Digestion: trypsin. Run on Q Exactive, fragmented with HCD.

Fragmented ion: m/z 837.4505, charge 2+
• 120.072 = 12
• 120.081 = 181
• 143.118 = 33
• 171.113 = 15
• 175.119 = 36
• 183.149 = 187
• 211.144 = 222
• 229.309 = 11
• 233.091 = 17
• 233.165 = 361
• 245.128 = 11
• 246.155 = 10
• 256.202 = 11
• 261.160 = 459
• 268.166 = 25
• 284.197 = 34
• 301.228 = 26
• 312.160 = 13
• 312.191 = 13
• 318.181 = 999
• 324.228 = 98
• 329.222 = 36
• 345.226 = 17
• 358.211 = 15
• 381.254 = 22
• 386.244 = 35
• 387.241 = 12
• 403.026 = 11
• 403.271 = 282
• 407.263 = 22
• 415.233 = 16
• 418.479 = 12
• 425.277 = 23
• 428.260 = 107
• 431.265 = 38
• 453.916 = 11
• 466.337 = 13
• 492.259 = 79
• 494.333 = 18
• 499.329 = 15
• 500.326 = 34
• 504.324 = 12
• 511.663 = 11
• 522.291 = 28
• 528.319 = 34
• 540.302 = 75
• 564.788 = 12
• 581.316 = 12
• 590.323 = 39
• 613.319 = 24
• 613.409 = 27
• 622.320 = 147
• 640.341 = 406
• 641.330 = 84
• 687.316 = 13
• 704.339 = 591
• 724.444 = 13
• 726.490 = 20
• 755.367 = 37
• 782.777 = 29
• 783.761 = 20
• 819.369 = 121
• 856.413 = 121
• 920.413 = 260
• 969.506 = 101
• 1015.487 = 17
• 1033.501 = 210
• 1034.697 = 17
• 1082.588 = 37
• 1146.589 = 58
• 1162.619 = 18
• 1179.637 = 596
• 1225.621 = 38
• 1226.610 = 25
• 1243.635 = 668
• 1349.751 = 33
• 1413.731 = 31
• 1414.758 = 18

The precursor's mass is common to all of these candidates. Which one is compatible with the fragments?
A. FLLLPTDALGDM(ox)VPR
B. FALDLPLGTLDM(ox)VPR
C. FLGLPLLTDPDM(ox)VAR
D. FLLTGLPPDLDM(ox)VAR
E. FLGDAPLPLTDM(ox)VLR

Answer: C

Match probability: 0.99
Fragment matches:
120.081	immonium F
143.118	internal-LG-CO
171.113	internal-LG
175.119	y(1)
183.149	internal-LP-CO
211.144	internal-LP
233.165	a(2)
246.155	y(2)
261.160	b(2)
268.166	internal-GLP
284.197	internal-LGL
318.181	b(3)
324.228	internal-LPL
345.226	y(3)
403.271	a(4)
425.277	internal-PLLT
428.260	y(4)-CH4SO
431.265	b(4)
492.259	y(4)
500.326	a(5)
528.319	b(5)
540.302	internal-PLLTD
564.788	y(10)-H2O++
590.323	y(11)-CH4SO++
613.319	y(11)-H2O++
622.320	y(11)++
640.341	y(6)-CH4SO
687.316	y(6)-NH3
704.339	y(6)
755.367	y(7)-CH4SO
819.369	y(7)
856.413	y(8)-CH4SO
920.413	y(8)
969.506	y(9)-CH4SO
1015.487	y(9)-H2O
1033.501	y(9)
1082.588	y(10)-CH4SO
1146.589	y(10)
1179.637	y(11)-CH4SO
1225.621	y(11)-H2O
1226.610	y(11)-NH3
1243.635	y(11)
1413.731	y(13)